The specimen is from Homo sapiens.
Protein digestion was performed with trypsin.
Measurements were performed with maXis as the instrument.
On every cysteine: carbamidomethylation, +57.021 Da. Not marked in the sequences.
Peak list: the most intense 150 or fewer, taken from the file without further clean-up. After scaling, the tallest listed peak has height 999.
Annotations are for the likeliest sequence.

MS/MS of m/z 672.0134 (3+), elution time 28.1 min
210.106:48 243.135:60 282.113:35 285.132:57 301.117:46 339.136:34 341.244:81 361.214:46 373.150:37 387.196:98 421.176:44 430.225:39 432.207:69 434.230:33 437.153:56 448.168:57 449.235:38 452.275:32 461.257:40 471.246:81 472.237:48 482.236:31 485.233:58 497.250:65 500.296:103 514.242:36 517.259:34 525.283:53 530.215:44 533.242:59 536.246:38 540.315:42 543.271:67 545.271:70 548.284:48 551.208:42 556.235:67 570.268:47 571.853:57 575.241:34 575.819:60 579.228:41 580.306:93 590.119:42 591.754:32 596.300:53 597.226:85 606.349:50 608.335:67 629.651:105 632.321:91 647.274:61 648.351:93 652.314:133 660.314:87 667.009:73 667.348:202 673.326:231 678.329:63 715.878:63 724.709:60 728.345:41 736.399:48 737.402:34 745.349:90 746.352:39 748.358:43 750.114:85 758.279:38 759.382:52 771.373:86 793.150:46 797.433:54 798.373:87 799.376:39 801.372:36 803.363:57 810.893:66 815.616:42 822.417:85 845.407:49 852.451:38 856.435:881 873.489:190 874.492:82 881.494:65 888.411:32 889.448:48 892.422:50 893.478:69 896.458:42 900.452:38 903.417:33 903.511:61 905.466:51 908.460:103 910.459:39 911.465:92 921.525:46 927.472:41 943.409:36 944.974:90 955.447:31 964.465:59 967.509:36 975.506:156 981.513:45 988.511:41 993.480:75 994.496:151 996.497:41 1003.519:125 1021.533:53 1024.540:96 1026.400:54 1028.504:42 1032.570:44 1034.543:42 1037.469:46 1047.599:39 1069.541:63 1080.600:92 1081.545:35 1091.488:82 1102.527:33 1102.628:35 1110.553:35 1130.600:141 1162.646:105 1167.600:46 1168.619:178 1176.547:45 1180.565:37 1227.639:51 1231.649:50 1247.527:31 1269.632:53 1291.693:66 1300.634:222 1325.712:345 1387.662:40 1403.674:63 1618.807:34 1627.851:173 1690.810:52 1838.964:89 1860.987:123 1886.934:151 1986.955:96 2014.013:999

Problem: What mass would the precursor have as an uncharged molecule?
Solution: Multiplying (m/z − 1.00728) by 3 gives a neutral mass of 2013.018 Da.

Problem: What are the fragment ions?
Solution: y3 +PDR 387.196, y5 +CL 660.314, y6 +V 759.382, y7 +P 856.435, y8 +H 993.480, y8++ 497.250, y10 +YI 1269.632, y14++ 845.407, b8 908.460, b9 +I 1021.533, b14 1627.851, y9-NH3++ 545.271, y13-NH3++ 801.372, b9-H2O 1003.519, b16-H2O++ 911.465, precursor 2014.013

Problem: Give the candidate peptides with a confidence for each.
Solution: KPVAFSDYIHPVCLPDR
Reliability: confident

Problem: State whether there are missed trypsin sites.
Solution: Zero.

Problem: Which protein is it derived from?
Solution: Prothrombin (F2, P00734), residues 470 to 486.